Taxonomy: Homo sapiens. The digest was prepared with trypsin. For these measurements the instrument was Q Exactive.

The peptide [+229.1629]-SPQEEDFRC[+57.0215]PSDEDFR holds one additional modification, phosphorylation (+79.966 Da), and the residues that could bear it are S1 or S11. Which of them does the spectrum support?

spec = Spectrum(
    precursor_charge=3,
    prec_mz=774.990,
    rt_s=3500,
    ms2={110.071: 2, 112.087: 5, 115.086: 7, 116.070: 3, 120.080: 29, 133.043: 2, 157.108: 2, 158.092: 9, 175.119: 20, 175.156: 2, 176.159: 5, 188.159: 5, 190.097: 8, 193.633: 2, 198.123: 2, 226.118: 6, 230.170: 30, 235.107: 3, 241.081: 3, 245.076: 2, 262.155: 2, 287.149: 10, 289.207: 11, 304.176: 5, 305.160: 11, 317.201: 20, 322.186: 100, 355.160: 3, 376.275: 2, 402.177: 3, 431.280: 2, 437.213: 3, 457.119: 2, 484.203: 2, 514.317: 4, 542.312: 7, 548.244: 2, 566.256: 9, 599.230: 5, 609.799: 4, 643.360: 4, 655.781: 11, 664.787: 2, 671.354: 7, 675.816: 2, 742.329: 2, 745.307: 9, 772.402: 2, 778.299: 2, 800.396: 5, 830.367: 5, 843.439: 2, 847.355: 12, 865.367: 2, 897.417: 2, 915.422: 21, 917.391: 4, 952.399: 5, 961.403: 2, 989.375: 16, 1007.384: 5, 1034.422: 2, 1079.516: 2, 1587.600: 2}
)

The site that agrees with b1 at 317.201, b4 at 671.354 and b6 at 915.422 is S11 and not S1. The modified site is S11, giving [+229.1629]-SPQEEDFRC[+57.0215]PS[+79.9663]DEDFR.

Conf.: secure, 99%
Peak annotations: imm. R-17 112.09, imm. F 120.08, imm. C(cam) 133.04, y1-18 157.11, y1-17 158.09, y1 175.12, int(PQ-28) 198.12, int(PQ) 226.12, intact tag 230.17, int(ED) 245.08, a1 289.21, y2-18 304.18, y2-17 305.16, b1 317.20, y2 322.19, int(PQE) 355.16, y3 437.21, int(PQEE) 484.20, a3 514.32, b3 542.31, y4-18 548.24, y4 566.26, int(PQEED) 599.23, b8^2+ 609.80, a4 643.36, y10-98^2+ 655.78, b4 671.35, precursor-98^3+ 742.33, a5 772.40, b5 800.40, b12-98^2+ 830.37, y7-98 847.36, b6-18 897.42, b6 915.42, b14-98^2+ 952.40, y8-98 1007.38